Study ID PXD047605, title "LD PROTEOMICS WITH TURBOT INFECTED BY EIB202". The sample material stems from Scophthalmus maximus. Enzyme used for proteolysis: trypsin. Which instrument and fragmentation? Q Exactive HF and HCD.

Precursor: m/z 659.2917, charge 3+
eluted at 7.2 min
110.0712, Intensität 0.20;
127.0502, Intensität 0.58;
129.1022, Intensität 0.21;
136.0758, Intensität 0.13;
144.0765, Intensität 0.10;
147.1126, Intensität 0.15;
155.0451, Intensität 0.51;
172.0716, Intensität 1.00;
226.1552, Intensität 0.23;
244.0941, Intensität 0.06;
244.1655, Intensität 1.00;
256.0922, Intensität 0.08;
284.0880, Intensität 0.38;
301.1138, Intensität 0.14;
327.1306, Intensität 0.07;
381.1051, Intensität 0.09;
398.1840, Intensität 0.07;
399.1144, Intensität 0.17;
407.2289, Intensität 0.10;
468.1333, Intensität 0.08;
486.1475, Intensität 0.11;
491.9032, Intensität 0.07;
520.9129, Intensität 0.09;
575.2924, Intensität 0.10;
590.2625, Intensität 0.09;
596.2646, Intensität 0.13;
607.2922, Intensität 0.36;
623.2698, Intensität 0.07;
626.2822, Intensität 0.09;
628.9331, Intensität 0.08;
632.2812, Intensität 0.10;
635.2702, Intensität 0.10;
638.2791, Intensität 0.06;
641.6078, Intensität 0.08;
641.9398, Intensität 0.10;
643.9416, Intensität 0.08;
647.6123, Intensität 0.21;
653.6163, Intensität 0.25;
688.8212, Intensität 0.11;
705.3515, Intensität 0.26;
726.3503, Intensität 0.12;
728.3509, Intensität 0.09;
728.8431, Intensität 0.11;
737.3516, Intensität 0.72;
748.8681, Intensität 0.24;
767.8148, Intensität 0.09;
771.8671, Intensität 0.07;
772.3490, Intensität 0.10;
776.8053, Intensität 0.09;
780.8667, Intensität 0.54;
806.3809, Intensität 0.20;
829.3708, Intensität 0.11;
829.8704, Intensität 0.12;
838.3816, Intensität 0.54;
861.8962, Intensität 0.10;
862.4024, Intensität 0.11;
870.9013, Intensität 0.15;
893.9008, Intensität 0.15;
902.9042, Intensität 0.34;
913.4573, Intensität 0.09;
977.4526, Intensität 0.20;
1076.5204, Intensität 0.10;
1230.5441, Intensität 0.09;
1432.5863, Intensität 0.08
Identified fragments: 147.1126 [y(1) +K], 244.1655 [y(2) +P], 407.2289 [y(3) +Y], 726.3503 [y(6) +TM[+15.9949]A], 977.4526 [y(8) +NH], 1076.5204 [y(9) +V], 607.2922 [y(10)++ +H], 688.8212 [y(11)++ +Y], 737.3516 [y(12)++ +P], 780.8667 [y(13)++ +S], 838.3816 [y(14)++ +D], 902.9042 [y(15)++ +E], 172.0716 [b(2) +GN], 301.1138 [b(3) +E], 129.1022 [y(1)-H2O], 226.1552 [y(2)-H2O], 913.4573 [y(8)-CH4SO], 575.2924 [y(10)-CH4SO++], 705.3515 [y(12)-CH4SO++], 728.3509 [y(12)-H2O++], 728.8431 [y(12)-NH3++], 748.8681 [y(13)-CH4SO++], 771.8671 [y(13)-H2O++], 772.3490 [y(13)-NH3++], 806.3809 [y(14)-CH4SO++], 829.3708 [y(14)-H2O++], 829.8704 [y(14)-NH3++], 870.9013 [y(15)-CH4SO++], 893.9008 [y(15)-H2O++], 155.0451 [b(2)-NH3], 284.0880 [b(3)-NH3], 399.1144 [b(4)-NH3], 486.1475 [b(5)-NH3], 776.8053 [b(14)-NH3++], 144.0765 [a(2)], 653.6163 [p-NH3+++], 244.0941 [internal NE], 398.1840 [internal PYH], 110.0712 [imm. H], 136.0758 [imm. Y]
Candidate: GNEDSPYHVNHTM[+15.9949]AYPK (confidence 0.99)
PTMs: oxidation on M13
Calculated mass: 1974.8530 Da
Mass error: +0.1 ppm
Bond coverage: 12 of 16
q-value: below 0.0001
Precursor neutral mass: 1974.853 Da
Stretches of unproven order: G1-N2, N10-H11, T12-A14